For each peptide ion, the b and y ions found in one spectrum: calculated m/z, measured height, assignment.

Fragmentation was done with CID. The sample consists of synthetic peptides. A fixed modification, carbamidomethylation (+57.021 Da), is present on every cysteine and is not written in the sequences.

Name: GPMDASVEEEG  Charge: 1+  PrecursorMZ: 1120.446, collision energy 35
401.149:9 (b(4))
463.167:2 (y(4))
472.186:9 (b(5))
559.218:5 (b(6))
562.235:1 (y(5))
649.268:6 (y(6))
658.286:21 (b(7))
720.305:5 (y(7))
787.329:22 (b(8))
835.332:6 (y(8))
916.372:50 (b(9))
966.372:2 (y(9))
1045.414:100 (b(10))
1063.425:1 (y(10))

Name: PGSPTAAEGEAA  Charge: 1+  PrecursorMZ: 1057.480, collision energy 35
440.214:11 (b(5))
476.199:2 (y(5))
511.251:11 (b(6))
547.236:1 (y(6))
582.288:22 (b(7))
618.273:2 (y(7))
711.331:45 (b(8))
768.352:8 (b(9))
816.373:52 (y(9))
897.395:87 (b(10))
903.405:36 (y(10))
960.427:12 (y(11))
968.432:100 (b(11))

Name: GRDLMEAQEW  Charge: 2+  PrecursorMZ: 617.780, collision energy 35
205.097:36 (y(1))
214.130:1 (b(2))
287.144:1 (b(5)(2+))
329.157:10 (b(3))
334.140:19 (y(2))
351.666:1 (b(6)(2+))
387.184:4 (b(7)(2+))
442.241:13 (b(4))
451.213:13 (b(8)(2+))
462.198:14 (y(3))
515.735:70 (b(9)(2+))
533.235:33 (y(4))
573.281:46 (b(5))
589.269:41 (y(9)(2+))
662.278:21 (y(5))
702.324:50 (b(6))
773.361:38 (b(7))
793.319:7 (y(6))
901.420:76 (b(8))
906.403:3 (y(7))
1021.430:2 (y(8))
1030.462:100 (b(9))

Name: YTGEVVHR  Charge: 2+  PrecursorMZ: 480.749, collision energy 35
175.119:13 (y(1))
255.661:2 (y(4)(2+))
265.118:26 (b(2))
312.178:17 (y(2))
320.182:1 (y(5)(2+))
322.140:2 (b(3))
348.693:42 (y(6)(2+))
399.217:34 (y(7)(2+))
411.246:34 (y(3))
451.182:12 (b(4))
510.315:31 (y(4))
550.251:6 (b(5))
639.357:7 (y(5))
649.319:3 (b(6))
696.379:100 (y(6))
786.378:11 (b(7))
797.426:10 (y(7))